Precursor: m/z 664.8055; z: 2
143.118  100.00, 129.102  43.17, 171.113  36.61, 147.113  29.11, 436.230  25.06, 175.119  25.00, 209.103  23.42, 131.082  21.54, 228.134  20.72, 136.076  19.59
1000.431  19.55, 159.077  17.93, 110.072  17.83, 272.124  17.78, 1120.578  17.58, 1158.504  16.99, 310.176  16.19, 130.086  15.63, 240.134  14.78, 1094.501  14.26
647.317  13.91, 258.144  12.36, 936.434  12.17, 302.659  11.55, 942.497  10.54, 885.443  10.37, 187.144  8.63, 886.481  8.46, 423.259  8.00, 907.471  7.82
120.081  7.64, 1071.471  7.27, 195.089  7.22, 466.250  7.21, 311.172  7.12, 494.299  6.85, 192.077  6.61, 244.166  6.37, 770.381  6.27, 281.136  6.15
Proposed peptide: GISADDM(+15.99)EALYK
Estimated probability: 99%
Monoisotopic mass: 1327.5966 Da
Mass error: -0.1 ppm
Share of listed intensity explained: 62%
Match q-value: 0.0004
Protein: Large ribosomal subunit protein uL18 C-terminal eukaryotes domain-containing protein (LOC100833119, I1IKC7)
Measured neutral mass: 1327.596 Da
Residues the ladder does not order: G1-I2, M7-E8
Fragment annotation: 129.102 is y1-H2O, 130.086 is y1-NH3, 131.082 is int. SA-CO, 136.076 is imm. Y, 143.118 is a2, 147.113 is y1, 159.077 is int. SA, 171.113 is b2, 240.134 is b3-H2O, 258.144 is b3, 310.176 is y2, 311.172 is b4-H2O, 423.259 is y3, 494.299 is y4, 770.381 is y6, 936.434 is y8-CH4SO, 1000.431 is y8, 1071.471 is y9, 1094.501 is y10-CH4SO, 1158.504 is y10

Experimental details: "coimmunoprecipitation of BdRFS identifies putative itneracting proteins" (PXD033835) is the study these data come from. The sample was obtained from Brachypodium distachyon. Recorded for this sample: material: leaf; health: healthy; extract: co-immunoprecipitation eluate, in-gel trypsin digest. The protein sample was treated with trypsin for digestion. Acquisition details: instrument Q Exactive HF, fragmentation HCD.